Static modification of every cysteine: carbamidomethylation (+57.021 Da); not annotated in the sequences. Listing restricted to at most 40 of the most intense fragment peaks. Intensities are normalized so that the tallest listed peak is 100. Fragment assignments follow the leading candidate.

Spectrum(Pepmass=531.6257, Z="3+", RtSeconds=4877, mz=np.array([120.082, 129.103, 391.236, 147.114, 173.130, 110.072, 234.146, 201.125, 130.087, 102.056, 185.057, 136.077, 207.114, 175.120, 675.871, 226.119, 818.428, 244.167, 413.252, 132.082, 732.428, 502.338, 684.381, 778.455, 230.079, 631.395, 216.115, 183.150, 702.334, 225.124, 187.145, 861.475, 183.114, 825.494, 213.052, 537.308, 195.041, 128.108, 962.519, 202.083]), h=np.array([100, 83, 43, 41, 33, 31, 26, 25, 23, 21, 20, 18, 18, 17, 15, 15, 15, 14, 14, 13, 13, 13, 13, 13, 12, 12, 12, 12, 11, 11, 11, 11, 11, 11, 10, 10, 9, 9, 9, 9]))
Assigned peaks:
y1: 147.114
y4: 502.338
y6: 778.455
y11++: 675.871
b6: 702.334
y1-H2O: 129.103
y1-NH3: 130.087
b2-H2O: 225.124
a1: 102.056
F immonium: 120.082
What it could be:
1. (+42.01)-SLSDKELFELNKK (90%)
PTMs: acetylation on the N-terminus; Mass error: +6.0 ppm; Explained intensity: 41%; Backbone bonds with an ion: 5 of 12; From protein: V-type proton ATPase subunit B (VMA2, Q59PT0); Position in protein: 2-14; Observed mass: 1591.855 Da; Residues the ladder does not order: S1-L2, S3-E6, F8-E9, L10-K12

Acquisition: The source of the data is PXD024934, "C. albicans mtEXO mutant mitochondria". Sample: Candida albicans. Recorded for this sample: material: isolated mitochondria; extract: FASP trypsin digest. Digestion of the proteins employed trypsin. Fragment spectra were generated by HCD and measured on LTQ Orbitrap Elite.